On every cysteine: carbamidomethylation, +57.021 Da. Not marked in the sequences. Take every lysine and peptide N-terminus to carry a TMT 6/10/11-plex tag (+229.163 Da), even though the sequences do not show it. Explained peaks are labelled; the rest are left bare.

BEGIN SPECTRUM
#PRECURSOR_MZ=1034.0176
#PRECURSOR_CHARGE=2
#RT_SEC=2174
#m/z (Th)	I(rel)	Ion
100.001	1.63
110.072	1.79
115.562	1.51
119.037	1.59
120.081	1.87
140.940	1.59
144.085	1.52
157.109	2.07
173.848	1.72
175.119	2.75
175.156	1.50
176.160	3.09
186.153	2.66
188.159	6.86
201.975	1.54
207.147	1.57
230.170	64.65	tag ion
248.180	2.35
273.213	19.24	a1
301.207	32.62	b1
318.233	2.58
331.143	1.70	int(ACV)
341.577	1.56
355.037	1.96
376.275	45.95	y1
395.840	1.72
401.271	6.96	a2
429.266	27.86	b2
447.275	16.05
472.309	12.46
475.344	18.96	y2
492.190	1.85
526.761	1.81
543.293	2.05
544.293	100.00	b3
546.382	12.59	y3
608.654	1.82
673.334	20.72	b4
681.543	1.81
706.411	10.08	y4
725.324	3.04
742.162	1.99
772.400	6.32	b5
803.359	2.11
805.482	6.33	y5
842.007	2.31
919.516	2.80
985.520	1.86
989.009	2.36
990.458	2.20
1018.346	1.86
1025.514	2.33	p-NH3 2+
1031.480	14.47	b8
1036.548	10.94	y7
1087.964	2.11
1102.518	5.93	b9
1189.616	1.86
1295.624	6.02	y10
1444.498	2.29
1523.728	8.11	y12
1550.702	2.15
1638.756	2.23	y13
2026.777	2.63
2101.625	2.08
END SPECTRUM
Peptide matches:
1. AQN[Deamidated]EVGSDACVCAVK (high, 99%)
Modifications: deamidation on N3; Chemical formula: C79[13C]8H145N21[15N]2O30S2; Intensity explained: 78%; Cleavages seen: 12 of 14; Protein: Titin (Ttn, A2ASS6); Organism: Mus musculus

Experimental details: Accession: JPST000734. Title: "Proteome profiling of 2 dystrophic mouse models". Organism: Mus musculus. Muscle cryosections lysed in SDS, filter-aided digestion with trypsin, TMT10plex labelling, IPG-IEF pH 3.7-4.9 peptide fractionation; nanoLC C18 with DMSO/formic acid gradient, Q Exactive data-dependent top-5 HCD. Sample details: strain: C57BL/6 background; material: tibialis anterior muscle; health: mixed: healthy and Duchenne muscular dystrophy models; multiplexed genotypes: wild type, mdx, mdx52 (3 mice each); fraction: IEF fraction 07. Proteolysis was carried out with trypsin. Mass spectrometer Q Exactive, fragmentation HCD.